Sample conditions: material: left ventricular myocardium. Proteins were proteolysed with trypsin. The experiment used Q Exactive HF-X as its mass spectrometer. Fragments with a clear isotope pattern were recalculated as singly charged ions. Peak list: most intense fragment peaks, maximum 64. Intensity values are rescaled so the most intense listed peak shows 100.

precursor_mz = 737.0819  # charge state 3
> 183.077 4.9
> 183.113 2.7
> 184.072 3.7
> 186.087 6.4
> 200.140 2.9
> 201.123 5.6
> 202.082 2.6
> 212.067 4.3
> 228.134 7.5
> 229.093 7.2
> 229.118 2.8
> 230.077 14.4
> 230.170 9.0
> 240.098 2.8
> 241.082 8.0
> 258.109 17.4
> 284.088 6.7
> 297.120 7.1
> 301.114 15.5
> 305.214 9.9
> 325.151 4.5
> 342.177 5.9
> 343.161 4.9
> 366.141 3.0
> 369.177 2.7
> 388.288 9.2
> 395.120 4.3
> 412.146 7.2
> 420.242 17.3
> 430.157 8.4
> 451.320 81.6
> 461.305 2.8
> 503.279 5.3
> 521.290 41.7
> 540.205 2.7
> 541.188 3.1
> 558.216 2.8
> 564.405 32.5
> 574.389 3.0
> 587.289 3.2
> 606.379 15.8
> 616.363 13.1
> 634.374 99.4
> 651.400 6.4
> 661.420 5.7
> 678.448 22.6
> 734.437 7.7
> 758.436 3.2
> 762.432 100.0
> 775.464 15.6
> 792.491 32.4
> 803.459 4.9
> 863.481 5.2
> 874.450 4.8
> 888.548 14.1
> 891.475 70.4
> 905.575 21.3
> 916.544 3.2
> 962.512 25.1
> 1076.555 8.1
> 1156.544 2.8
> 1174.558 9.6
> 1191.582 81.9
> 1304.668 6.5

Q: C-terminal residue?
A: Lysine, K.

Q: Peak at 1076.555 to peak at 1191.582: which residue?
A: Observed 115.027, residue mass 115.027, matched to aspartate (D).

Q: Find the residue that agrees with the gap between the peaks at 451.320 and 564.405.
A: A gap of 113.085 fits leucine or isoleucine (L/I), residue mass 113.084.

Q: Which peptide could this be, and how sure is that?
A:
1) (+304.21)-DTLQEANDILNNLK(+304.21) | near certain

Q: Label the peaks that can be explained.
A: {"186.087": "internal AN", "200.140": "internal LN-CO", "201.123": "internal DI-CO", "202.082": "internal ND-CO", "228.134": "internal LN", "229.093": "internal NN", "229.118": "internal DI", "230.077": "internal ND", "240.098": "internal QE-H2O", "258.109": "internal QE", "301.114": "internal AND", "305.214": "intact tag", "342.177": "internal LNN", "343.161": "internal NDI", "420.242": "b1", "430.157": "internal EAND", "451.320": "y1", "503.279": "b2-H2O", "521.290": "b2", "564.405": "y2", "606.379": "a3", "616.363": "b3-H2O", "634.374": "b3", "661.420": "y3-NH3", "678.448": "y3", "734.437": "a4", "762.432": "b4", "775.464": "y4-NH3", "792.491": "y4", "863.481": "a5", "874.450": "b5-NH3", "888.548": "y5-NH3", "891.475": "b5", "905.575": "y5", "962.512": "b6", "1076.555": "b7", "1174.558": "b8-NH3", "1191.582": "b8", "1304.668": "b9"}

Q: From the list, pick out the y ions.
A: y1, y2, y3, y4 and y5.

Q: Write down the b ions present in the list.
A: b1, b2, b3, b4, b5, b6, b7, b8 and b9.

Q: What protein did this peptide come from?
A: Laminin subunit gamma-1 (LAMC1, P11047), residues 1358 to 1371.